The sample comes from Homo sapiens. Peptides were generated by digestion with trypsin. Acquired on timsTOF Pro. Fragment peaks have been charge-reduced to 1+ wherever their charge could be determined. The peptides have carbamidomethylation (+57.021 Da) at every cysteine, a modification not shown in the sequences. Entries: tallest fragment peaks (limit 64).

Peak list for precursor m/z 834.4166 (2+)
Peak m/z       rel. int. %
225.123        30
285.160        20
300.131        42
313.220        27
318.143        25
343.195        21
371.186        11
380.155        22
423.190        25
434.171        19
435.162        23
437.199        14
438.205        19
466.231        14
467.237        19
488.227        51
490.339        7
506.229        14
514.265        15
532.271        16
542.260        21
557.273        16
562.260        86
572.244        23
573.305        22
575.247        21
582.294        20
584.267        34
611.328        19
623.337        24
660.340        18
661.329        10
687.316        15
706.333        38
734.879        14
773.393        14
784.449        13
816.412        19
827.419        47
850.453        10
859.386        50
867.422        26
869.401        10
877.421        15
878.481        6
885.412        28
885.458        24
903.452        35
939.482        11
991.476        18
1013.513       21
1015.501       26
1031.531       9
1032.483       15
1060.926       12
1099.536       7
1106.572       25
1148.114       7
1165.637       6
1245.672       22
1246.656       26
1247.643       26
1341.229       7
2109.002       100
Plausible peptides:
#1 STFSTLQELVDHYK [90%]
Modifications: none; Molecular formula: C75H114N18O25; Intensity explained: 22%; Cleavages seen: 5 of 13; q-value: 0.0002; Organism: Homo sapiens; Observed mass: 1666.819 Da; Order not fixed by the main ion series: S1-S4, T5-L6, E8-L9, D11-K14
Ions assigned: b3-H2O = 318.143, b4 = 423.190, b5-H2O = 506.229, y4 = 562.260, y10++ = 623.337, y5 = 661.329, y7-H2O = 885.458, y7 = 903.452, y8-H2O = 1013.513, y8 = 1031.531, b10 = 1106.572, y10 = 1245.672